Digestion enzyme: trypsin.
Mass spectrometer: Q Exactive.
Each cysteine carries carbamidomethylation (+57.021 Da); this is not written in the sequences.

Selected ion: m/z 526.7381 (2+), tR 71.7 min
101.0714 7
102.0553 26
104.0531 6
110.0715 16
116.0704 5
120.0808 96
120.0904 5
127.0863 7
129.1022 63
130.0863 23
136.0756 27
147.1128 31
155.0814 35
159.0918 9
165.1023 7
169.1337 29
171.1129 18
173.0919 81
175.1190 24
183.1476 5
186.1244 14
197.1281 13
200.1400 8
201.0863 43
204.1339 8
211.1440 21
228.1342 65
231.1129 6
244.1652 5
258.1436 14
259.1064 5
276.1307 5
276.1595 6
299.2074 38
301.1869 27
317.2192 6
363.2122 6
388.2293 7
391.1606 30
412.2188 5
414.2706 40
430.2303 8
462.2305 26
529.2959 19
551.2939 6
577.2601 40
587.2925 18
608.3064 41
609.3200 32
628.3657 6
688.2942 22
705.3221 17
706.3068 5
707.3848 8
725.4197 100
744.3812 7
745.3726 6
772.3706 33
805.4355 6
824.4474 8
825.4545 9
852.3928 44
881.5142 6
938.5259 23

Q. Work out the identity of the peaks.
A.
  147.1128 y1
  276.1595 y2
  462.2305 y3
  577.2601 y4
  705.3221 y5
  852.3928 y6
  201.0863 b2
  129.1022 y1-H2O
  130.0863 y1-NH3
  258.1436 y2-H2O
  688.2942 y5-NH3
  173.0919 a2
  391.1606 int. FQD
  101.0714 Imm-Q
  102.0553 Imm-E
  120.0808 Imm-F
  159.0918 Imm-W

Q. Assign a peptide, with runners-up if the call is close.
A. AEFQDWEK
Certainty: 0.99

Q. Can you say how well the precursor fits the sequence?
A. Error in ppm: +0.5 (calculated m/z 526.7378).

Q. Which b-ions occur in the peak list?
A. b2.

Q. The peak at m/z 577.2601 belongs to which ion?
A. The ion y4 accounts for m/z 577.2601: the last 4 residues (DWEK), charge 1+.